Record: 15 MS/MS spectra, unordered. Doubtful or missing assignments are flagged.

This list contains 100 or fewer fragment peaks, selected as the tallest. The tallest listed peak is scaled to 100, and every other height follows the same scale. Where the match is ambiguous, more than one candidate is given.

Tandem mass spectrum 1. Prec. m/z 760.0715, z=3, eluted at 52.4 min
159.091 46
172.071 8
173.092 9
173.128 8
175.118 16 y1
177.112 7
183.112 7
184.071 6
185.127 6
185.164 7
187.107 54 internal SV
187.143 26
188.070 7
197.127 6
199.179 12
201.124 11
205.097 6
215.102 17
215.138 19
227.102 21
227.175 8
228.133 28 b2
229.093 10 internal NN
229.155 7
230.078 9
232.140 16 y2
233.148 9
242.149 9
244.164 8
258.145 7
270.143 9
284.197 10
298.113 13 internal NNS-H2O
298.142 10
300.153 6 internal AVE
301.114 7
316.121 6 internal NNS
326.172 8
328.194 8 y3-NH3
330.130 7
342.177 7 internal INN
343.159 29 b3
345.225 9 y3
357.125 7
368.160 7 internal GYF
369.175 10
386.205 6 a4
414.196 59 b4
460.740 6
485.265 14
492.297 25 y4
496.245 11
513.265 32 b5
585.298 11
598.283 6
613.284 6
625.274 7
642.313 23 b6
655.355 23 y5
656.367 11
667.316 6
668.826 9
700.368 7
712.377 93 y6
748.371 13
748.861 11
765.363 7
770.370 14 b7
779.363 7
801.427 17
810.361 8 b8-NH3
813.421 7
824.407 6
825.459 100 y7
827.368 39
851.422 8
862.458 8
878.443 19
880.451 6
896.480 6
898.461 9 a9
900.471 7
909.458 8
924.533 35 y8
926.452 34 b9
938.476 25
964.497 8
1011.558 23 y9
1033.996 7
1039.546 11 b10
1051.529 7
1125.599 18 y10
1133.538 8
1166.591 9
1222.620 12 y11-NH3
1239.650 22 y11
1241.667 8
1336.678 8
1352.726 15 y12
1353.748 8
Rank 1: [Carbamidomethyl]-LGDAVEQGVINNSVLGYFIGR
Estimated probability: 70%
Not ruled out: something else - 30%

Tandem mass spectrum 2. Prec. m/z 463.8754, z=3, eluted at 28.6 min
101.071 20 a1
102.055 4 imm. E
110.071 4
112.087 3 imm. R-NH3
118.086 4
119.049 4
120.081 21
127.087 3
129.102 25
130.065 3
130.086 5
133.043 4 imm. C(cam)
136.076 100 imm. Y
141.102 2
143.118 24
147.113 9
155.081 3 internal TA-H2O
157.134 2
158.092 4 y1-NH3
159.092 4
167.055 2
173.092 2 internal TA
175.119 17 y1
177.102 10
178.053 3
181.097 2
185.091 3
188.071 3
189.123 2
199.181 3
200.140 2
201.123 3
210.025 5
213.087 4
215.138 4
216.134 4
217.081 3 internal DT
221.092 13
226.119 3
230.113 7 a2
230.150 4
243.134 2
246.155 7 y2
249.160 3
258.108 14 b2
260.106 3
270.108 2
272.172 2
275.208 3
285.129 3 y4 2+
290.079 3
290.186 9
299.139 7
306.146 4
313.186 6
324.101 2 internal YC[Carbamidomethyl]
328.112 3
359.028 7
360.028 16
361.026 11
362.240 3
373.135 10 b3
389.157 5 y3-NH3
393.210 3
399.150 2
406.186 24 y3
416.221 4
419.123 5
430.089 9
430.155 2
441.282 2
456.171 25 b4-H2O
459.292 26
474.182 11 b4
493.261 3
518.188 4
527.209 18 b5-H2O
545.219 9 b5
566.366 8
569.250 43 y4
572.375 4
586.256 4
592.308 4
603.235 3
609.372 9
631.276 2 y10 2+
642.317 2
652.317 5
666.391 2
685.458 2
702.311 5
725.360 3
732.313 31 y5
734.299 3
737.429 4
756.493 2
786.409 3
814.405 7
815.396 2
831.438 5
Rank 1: [Carbamidomethyl]-AEDTAIYYC[Carbamidomethyl]AR
Estimated probability: 85%
Not ruled out: AE[Carbamidomethyl]DTAIYYC[Carbamidomethyl]AR - 5%
Chemical formula: C59H88N16O21S
Bonds covered: 10 of 10
Order not fixed by the main ion series: none

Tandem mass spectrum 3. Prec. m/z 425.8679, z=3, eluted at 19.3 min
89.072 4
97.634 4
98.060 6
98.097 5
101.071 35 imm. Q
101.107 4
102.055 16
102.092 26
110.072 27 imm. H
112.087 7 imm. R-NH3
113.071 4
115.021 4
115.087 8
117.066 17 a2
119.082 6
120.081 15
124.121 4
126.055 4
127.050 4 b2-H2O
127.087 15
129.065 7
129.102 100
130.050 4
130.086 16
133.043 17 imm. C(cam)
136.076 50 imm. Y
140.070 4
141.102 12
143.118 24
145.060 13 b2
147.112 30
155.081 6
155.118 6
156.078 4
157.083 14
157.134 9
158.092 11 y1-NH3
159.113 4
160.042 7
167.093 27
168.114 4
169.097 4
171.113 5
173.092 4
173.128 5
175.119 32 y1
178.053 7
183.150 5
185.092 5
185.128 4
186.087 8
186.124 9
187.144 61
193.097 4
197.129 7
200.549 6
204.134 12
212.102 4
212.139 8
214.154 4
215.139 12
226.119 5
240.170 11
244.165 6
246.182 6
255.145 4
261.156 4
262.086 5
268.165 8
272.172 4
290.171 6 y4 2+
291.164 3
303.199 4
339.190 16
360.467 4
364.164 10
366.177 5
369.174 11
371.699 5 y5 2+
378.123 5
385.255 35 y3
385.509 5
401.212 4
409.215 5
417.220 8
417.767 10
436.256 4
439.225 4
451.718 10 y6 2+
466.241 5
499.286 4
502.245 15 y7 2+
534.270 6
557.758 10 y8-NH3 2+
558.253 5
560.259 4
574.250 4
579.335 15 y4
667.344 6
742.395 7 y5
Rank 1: SGQTC[Carbamidomethyl]YH[Carbamidomethyl]PIR
Estimated probability: 90%
Chemical formula: C53H82N18O17S
Bonds covered: 7 of 9
Order not fixed by the main ion series: S1-G2, P8-I9

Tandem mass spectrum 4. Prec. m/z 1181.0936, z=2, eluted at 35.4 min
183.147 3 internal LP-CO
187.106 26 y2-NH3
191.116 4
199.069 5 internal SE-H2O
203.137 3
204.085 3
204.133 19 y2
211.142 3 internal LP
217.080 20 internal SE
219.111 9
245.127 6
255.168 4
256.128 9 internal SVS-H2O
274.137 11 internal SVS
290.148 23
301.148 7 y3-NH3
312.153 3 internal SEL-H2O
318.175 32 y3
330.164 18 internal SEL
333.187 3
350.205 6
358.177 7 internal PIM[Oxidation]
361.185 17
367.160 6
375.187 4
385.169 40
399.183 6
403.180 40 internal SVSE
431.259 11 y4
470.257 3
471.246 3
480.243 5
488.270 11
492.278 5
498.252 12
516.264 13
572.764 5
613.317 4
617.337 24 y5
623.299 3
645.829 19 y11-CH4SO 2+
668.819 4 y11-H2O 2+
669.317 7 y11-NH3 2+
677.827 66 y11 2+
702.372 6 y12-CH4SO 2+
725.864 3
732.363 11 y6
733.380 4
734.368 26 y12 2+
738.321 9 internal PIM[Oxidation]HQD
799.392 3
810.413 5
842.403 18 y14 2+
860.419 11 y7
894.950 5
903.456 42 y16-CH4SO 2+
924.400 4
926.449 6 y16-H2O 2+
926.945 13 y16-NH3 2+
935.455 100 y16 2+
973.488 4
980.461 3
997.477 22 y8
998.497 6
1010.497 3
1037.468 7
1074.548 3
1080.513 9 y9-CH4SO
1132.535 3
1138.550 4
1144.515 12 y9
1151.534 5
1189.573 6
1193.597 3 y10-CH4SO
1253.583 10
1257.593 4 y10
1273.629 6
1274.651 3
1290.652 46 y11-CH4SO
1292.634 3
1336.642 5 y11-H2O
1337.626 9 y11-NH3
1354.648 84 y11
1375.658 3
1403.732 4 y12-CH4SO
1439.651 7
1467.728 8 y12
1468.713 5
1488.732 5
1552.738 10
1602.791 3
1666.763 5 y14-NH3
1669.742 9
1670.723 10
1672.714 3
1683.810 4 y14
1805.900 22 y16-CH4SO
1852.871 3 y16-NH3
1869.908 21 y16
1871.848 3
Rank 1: STFRSVSELPIM[Oxidation]HQDWLNGK
Estimated probability: 99%
Chemical formula: C104H161N29O32S
Bonds covered: 13 of 19
Order not fixed by the main ion series: S1-R4, S5-V6, S7-E8, G19-K20

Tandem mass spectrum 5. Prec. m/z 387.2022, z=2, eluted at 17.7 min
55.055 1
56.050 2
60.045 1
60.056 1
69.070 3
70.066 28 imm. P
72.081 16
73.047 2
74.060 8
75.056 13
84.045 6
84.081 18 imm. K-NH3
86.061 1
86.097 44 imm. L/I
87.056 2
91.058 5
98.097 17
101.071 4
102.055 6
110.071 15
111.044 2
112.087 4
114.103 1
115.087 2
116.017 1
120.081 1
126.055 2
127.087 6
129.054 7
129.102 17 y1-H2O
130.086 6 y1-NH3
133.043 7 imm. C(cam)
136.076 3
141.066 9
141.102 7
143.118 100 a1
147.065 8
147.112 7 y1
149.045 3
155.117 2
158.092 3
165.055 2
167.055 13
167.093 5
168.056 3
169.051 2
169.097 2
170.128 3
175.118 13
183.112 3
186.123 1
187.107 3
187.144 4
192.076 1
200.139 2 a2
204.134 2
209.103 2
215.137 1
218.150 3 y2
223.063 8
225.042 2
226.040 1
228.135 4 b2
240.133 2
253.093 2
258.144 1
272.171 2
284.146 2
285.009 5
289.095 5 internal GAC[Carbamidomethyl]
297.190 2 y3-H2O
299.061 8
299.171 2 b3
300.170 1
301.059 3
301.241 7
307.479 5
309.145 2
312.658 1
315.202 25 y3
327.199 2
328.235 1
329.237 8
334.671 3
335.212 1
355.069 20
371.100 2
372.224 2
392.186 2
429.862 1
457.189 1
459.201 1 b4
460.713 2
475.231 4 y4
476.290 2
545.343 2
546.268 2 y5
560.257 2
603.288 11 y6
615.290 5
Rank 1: [Carbamidomethyl]-IGAC[Carbamidomethyl]PAK
Estimated probability: 75%
Not ruled out: something else - 25%

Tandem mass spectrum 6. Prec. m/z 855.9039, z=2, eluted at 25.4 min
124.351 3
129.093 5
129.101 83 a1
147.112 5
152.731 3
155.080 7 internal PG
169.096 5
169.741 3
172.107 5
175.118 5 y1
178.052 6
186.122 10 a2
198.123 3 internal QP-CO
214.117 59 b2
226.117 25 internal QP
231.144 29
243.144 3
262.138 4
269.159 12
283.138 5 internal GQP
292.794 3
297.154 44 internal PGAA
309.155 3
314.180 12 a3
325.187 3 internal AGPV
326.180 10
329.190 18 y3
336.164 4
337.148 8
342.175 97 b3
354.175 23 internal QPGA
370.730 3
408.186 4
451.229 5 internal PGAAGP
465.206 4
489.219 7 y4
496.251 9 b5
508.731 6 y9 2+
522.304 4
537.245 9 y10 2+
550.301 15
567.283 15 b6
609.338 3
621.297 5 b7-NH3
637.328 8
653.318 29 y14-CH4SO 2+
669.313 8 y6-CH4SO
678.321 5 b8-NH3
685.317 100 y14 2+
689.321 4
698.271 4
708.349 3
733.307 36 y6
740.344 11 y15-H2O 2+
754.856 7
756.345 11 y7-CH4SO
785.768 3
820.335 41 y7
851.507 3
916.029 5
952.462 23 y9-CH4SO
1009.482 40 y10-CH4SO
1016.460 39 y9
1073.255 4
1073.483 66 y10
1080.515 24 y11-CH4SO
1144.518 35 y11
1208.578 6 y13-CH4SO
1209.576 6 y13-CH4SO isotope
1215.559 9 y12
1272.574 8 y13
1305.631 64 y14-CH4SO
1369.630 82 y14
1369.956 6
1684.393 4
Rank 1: [Carbamidomethyl]-VGQPGAAGPVSPM[Oxidation]C[Carbamidomethyl]PGR
Estimated probability: 65%
Not ruled out: something else - 35%

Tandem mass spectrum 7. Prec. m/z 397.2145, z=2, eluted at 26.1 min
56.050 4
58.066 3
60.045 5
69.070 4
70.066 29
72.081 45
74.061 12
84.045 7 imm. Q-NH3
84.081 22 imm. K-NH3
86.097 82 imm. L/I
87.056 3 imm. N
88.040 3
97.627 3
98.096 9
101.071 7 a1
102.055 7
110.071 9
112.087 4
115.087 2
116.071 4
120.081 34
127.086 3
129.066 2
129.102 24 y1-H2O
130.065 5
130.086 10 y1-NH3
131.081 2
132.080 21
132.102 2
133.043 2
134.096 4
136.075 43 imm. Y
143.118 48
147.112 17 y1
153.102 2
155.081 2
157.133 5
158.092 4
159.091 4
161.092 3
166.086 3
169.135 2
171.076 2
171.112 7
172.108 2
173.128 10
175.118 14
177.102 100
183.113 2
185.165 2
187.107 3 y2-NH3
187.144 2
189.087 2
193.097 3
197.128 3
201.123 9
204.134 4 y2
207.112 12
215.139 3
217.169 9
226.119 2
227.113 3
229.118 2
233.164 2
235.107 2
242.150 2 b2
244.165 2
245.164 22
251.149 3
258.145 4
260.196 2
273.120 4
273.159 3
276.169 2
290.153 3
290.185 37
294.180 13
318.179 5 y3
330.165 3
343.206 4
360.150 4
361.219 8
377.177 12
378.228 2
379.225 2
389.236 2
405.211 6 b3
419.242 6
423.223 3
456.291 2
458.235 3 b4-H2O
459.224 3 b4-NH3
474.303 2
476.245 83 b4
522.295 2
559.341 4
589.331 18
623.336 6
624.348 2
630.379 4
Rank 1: QIYANGK
Estimated probability: 45%
Not ruled out: IYQANGK - 15%; something else - 40%

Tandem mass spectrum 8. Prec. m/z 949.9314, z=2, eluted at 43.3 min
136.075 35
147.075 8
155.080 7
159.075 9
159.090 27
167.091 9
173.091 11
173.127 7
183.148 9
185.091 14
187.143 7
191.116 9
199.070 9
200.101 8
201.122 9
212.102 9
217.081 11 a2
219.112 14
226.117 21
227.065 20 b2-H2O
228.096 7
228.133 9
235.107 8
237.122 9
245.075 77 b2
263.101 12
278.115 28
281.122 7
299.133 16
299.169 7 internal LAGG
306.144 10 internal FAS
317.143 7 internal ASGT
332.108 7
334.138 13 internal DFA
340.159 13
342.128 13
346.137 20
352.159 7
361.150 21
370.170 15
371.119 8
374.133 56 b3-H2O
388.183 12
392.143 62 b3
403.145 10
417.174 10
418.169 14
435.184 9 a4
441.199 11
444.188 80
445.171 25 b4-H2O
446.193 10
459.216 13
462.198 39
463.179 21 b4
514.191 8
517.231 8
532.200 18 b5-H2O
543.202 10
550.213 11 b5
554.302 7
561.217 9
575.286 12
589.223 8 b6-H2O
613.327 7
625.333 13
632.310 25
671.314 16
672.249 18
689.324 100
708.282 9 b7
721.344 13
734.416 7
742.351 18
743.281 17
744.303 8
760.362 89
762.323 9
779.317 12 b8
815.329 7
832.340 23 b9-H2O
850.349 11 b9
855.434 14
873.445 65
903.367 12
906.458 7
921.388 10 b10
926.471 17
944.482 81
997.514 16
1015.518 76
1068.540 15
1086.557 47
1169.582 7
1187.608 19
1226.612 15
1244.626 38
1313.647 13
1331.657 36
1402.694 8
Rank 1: EDFASGTAAALAGGVTMVC[Carbamidomethyl]A
Estimated probability: 90%
Chemical formula: C79H127N21O29S2
Bonds covered: 8 of 19
Order not fixed by the main ion series: E1-D2, G6-T7, L11-A20

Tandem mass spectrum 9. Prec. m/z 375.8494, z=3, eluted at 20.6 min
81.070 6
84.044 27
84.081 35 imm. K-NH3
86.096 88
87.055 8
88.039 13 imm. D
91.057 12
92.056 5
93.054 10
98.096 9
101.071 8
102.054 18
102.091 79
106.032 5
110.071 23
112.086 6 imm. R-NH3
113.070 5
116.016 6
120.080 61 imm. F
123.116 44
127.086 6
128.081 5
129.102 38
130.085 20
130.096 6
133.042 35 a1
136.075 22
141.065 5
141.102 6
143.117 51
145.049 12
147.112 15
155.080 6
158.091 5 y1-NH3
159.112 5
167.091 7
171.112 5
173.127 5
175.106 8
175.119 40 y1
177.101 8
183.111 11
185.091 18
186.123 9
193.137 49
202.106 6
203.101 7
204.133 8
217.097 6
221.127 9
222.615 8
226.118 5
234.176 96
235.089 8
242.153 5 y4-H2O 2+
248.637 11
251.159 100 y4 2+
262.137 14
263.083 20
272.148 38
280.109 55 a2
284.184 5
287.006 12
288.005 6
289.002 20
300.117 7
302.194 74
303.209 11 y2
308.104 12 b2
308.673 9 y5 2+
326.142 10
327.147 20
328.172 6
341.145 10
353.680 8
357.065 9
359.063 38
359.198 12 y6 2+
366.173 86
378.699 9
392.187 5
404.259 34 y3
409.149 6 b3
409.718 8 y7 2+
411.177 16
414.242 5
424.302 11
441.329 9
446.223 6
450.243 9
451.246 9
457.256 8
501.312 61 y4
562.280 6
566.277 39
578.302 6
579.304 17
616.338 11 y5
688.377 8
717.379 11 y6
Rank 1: C[Carbamidomethyl]FTTDPTKR
Estimated probability: 99%
Chemical formula: C47H76N14O16S
Bonds covered: 7 of 8
Order not fixed by the main ion series: C1-F2

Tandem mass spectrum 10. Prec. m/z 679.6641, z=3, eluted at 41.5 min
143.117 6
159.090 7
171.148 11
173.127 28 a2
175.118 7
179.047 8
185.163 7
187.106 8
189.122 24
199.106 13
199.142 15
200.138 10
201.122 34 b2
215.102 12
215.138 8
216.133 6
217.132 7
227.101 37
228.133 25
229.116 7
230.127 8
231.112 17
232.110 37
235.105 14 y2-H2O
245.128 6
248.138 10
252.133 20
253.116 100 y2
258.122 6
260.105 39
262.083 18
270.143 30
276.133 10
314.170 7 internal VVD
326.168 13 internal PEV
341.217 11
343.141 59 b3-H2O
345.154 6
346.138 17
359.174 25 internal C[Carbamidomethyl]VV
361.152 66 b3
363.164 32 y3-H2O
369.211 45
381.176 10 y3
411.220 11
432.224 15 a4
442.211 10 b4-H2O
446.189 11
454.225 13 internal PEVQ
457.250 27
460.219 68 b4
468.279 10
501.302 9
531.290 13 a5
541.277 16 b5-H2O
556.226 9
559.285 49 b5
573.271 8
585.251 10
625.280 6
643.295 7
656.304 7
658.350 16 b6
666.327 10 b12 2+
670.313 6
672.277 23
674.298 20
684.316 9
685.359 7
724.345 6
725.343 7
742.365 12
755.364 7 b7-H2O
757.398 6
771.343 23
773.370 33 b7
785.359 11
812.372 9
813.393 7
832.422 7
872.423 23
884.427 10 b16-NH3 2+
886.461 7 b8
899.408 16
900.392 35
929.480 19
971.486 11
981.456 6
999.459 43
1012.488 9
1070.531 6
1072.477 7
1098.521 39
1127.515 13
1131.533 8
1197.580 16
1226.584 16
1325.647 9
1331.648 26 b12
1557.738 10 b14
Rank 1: VTC[Carbamidomethyl]VVVDISKDDPEVQFS
Estimated probability: 99%
Chemical formula: C88H141N21O32S
Bonds covered: 11 of 17
Order not fixed by the main ion series: V1-T2, S9-D12, P13-E14, F17-S18

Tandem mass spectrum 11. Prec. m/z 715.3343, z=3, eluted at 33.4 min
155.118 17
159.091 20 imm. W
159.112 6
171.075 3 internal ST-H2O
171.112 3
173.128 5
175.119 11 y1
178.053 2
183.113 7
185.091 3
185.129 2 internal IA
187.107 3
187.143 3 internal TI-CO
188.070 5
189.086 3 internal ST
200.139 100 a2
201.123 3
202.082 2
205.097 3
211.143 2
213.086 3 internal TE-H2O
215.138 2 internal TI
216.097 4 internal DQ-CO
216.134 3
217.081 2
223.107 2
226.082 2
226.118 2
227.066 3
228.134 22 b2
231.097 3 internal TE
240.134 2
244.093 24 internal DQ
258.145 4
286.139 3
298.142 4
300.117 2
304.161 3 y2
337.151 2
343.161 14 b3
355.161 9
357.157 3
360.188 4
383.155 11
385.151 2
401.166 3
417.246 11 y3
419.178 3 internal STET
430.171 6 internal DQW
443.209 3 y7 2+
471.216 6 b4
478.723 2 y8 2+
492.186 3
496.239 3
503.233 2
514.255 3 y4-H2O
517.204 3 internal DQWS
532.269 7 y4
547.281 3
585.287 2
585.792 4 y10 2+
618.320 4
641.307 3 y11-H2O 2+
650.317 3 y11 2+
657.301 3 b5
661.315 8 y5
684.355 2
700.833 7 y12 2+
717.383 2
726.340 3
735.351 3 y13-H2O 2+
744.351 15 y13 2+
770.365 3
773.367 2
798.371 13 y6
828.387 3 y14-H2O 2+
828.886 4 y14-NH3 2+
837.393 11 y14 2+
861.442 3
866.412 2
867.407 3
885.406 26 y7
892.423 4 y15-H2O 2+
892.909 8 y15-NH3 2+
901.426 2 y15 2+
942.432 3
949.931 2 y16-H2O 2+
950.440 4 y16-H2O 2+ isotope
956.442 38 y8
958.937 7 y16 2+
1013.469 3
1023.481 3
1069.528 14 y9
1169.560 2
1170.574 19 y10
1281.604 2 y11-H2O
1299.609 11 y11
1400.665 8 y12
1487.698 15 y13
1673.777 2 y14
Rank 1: [Carbamidomethyl]-AVDQWSTETIASHEDIER
Estimated probability: 70%
Not ruled out: something else - 30%

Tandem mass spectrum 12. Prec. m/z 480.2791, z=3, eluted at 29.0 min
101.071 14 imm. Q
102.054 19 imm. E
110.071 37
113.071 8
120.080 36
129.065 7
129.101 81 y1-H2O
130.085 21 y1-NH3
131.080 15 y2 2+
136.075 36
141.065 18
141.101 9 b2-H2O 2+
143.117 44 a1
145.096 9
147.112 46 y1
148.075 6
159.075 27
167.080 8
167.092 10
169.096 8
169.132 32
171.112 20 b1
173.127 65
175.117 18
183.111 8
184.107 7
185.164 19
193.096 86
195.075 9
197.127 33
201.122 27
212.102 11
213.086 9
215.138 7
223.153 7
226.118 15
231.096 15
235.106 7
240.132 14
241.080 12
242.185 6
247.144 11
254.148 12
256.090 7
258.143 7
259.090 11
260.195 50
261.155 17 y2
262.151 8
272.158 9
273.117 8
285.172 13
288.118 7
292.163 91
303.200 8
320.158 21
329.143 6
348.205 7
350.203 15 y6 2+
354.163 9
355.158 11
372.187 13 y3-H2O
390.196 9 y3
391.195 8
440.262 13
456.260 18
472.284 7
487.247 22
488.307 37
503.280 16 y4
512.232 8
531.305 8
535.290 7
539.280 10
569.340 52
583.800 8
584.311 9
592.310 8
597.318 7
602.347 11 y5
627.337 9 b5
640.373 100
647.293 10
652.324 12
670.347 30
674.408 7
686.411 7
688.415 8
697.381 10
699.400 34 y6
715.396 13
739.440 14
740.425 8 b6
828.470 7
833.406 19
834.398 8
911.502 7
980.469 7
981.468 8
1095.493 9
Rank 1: [Carbamidomethyl]-LKEAQLPVIENK
Estimated probability: 60%
Not ruled out: LKE[Carbamidomethyl]AQLPVIENK - 10%; something else - 30%

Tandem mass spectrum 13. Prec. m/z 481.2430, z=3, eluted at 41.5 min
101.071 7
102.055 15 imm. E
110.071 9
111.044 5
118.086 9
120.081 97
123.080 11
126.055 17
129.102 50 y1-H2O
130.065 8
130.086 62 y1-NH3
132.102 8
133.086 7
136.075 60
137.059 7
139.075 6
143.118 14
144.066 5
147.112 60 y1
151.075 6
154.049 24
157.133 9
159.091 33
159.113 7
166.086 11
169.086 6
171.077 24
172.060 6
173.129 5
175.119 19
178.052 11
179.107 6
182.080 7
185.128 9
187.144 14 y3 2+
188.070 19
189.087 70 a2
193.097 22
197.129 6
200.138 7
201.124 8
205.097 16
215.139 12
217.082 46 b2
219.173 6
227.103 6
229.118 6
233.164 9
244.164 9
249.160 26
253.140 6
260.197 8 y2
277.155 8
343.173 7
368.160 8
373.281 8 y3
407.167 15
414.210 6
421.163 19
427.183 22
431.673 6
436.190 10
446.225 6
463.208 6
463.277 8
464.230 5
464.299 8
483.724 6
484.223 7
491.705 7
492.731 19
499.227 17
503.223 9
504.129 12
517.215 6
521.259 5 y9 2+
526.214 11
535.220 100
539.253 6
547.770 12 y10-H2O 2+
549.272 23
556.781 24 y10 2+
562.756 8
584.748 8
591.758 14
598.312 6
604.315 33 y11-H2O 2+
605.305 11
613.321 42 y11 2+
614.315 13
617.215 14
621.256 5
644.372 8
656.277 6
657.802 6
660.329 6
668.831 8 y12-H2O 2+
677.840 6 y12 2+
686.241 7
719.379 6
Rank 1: SELAVSSELDLLK and a potassium ion in place of a proton (+37.956 Da), position not fixed by the fragments
Estimated probability: 90%

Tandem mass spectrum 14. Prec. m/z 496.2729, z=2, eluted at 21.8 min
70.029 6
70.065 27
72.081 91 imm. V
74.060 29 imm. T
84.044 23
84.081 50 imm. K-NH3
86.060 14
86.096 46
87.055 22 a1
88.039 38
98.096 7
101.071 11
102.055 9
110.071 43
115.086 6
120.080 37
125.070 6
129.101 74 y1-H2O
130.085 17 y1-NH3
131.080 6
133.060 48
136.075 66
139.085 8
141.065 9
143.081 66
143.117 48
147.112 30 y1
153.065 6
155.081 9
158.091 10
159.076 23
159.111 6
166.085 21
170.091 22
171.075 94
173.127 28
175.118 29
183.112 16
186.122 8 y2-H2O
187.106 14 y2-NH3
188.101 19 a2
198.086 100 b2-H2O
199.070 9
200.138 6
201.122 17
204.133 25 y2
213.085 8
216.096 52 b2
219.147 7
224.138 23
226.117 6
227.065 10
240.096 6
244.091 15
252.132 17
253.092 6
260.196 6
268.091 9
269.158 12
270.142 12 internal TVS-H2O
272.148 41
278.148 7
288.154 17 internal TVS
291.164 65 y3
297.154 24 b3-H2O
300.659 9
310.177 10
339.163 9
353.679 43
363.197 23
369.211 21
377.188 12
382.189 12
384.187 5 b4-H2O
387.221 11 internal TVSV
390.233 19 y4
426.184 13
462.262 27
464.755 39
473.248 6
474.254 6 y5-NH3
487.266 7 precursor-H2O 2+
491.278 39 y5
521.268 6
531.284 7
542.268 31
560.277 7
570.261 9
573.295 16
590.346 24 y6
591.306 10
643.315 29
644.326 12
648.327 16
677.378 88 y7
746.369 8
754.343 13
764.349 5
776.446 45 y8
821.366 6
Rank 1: [Carbamidomethyl]-GTVSVTVSGK
Estimated probability: 70%
Not ruled out: something else - 30%

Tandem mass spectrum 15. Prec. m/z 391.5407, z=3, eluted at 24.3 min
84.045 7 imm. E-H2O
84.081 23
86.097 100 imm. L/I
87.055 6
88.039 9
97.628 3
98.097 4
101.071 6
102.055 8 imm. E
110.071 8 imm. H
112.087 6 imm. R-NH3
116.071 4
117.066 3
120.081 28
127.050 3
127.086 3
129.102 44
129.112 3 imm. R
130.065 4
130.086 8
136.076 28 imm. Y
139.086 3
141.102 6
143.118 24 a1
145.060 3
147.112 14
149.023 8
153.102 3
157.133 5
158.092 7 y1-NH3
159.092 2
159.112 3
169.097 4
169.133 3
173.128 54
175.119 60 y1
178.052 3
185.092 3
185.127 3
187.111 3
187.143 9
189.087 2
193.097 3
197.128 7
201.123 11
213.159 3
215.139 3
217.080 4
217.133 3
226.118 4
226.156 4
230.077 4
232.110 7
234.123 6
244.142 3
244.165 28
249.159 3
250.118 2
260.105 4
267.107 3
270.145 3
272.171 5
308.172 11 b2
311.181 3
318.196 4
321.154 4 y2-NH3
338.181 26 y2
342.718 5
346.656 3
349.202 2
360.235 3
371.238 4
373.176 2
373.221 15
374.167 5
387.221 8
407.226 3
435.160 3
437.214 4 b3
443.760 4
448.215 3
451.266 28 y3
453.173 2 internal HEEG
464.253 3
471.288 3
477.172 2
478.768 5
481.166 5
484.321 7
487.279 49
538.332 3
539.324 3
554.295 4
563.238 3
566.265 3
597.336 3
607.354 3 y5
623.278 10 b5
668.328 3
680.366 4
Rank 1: [Carbamidomethyl]-LHEEGVIYR
Estimated probability: 40%
Not ruled out: LH[Carbamidomethyl]EEGVIYR - 25%; something else - 35%

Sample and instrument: The enzyme used for digestion was trypsin. The instrument in this experiment was Q Exactive; ions were fragmented by HCD.